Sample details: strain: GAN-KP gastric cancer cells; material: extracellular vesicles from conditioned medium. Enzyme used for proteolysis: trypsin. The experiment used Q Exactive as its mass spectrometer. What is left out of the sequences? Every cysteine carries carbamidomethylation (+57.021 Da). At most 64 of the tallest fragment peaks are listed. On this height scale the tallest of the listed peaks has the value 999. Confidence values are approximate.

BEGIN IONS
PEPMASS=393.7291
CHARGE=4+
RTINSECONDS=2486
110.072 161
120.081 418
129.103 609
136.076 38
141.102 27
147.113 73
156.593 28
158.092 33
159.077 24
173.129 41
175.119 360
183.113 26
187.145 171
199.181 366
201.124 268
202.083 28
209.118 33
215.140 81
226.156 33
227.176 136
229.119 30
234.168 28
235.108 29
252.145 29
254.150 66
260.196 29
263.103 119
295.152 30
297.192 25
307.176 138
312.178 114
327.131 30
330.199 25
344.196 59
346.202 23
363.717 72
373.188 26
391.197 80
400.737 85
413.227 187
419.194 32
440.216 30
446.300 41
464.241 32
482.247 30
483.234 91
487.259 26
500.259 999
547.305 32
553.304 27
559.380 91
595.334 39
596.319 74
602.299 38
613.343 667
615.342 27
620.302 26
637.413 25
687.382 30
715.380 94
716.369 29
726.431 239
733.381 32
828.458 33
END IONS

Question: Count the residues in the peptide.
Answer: 14 residues.

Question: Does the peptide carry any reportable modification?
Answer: No modifications to list.

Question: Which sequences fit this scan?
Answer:
1. IKFDAGTLLLSTHR, firm, 98%

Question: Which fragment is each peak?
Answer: 110.07 immonium H; 120.08 immonium F; 156.59 y2^2; 158.09 y1-NH3; 159.08 int. GT; 173.13 int. LS-CO; 175.12 y1; 183.11 int. LS-H2O; 187.15 int. TL-CO; 199.18 int. LL-CO; 201.12 int. LS; 215.14 int. TL; 227.18 int. LL; 235.11 int. FD-CO; 263.10 int. FD; 295.15 y2-NH3; 307.18 y5^2; 312.18 y2; 363.72 y6^2; 391.20 int. KFD; 413.23 y3; 482.25 y4-H2O; 483.23 y4-NH3; 487.26 b4-NH3; 500.26 y4; 595.33 y5-H2O; 596.32 y5-NH3; 613.34 y5; 715.38 b7-H2O; 716.37 b7-NH3; 726.43 y6; 828.46 b8-H2O

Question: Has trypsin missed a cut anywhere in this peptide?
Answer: 1, C-terminal to K2.